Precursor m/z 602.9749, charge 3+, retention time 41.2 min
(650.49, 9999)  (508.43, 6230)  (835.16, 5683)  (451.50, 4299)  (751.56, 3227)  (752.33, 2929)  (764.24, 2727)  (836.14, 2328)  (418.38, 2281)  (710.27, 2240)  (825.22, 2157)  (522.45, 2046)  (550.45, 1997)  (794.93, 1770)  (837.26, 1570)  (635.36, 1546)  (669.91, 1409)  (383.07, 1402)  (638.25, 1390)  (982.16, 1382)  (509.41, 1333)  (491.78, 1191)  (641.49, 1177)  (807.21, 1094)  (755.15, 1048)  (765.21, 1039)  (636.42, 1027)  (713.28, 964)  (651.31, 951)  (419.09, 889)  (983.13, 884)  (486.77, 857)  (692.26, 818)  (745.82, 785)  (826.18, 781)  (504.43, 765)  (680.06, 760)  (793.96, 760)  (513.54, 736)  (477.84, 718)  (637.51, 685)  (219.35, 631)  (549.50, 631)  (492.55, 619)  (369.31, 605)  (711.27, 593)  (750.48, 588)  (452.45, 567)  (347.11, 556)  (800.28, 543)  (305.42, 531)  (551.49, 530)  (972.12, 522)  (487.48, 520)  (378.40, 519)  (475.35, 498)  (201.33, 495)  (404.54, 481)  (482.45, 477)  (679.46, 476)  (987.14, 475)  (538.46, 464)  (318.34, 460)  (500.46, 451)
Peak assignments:
y1 451.50
y2 508.43
y4 710.27
y5 825.22
y6 2+ 486.77
y7 2+ 522.45
b3 635.36
b4 764.24
b5 835.16
b5 2+ 418.38
b6 2+ 491.78
b9 2+ 650.49
y4-H2O 692.26
b10-H2O 2+ 669.91
y1 iso1 452.45
y2 iso1 509.41
y4 iso1 711.27
b4 iso1 765.21
y5 iso1 826.18
b5 iso1 836.14
Assignment: [iTRAQ8plex]-GC[Carbamidomethyl]IEAFDDSGK[iTRAQ8plex]
Confidence: 0.99
Elemental formula: C63[13C]14H123N19[15N]2O26S | Monoisotopic mass: 1805.9079 Da | Precursor error: -2.8 ppm | Intensity explained: 56% | Cleavages seen: 7 of 10 | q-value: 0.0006 | Source protein: RAS guanyl-releasing protein 2 (Rasgrp2, P0C643) | Observed mass: 1805.903 Da | Order not fixed by the main ion series: G1-I3, D8-S9

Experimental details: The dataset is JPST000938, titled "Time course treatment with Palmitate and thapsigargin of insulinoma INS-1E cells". The specimen is from Rattus rattus. Sample details: material: INS-1E insulinoma cells; strain: INS-1E. Digest: trypsin. Spectra were recorded on LTQ Orbitrap Velos using CID fragmentation. The fragment scans are low resolution (about ±0.5 m/z).